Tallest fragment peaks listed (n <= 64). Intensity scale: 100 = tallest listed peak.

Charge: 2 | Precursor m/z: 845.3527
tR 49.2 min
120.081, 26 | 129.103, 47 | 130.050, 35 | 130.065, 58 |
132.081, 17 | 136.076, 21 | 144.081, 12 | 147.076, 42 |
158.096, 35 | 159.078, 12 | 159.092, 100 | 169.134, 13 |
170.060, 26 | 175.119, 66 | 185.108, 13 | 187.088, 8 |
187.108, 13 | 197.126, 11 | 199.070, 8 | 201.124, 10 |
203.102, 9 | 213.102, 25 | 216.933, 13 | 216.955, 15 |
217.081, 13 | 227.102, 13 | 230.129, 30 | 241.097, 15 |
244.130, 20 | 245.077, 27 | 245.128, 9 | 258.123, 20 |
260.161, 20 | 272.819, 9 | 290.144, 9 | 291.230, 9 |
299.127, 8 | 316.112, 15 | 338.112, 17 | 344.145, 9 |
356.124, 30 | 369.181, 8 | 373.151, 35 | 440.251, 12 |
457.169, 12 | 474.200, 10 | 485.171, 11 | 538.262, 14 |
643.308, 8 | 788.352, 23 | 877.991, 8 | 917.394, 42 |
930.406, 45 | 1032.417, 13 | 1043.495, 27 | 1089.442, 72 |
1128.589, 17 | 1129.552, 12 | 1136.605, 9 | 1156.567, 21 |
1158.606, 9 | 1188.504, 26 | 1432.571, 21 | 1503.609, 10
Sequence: WADEVGDESYTFDR
Match probability: 0.99
Mods: none
Chemical formula: C74H100N18O28
Mass error: -2.7 ppm
Precursor neutral mass: 1688.691 Da
Residues the ladder does not order: S9-Y10, T11-F12
Assigned peaks:
- 159.092: W immonium
- 1089.442: y9
- 175.119: y1
- 917.394: y7
- 373.151: b3
- 230.129: a2
- 120.081: F immonium
- 1188.504: y10
- 788.352: y6
- 1432.571: y12
- 136.076: Y immonium
- 258.123: b2
- 316.112: internal-ADE
- 538.262: y4
- 1032.417: y8
- 1503.609: y13
- 290.144: y2
- 344.145: internal-DEV

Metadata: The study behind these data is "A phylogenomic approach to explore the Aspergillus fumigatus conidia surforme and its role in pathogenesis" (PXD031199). Conditions of this sample: material: conidial surface peptides (trypsin shaving); medium: potato dextrose agar. Proteins were subjected to digestion with trypsin. Instrument = Q Exactive HF.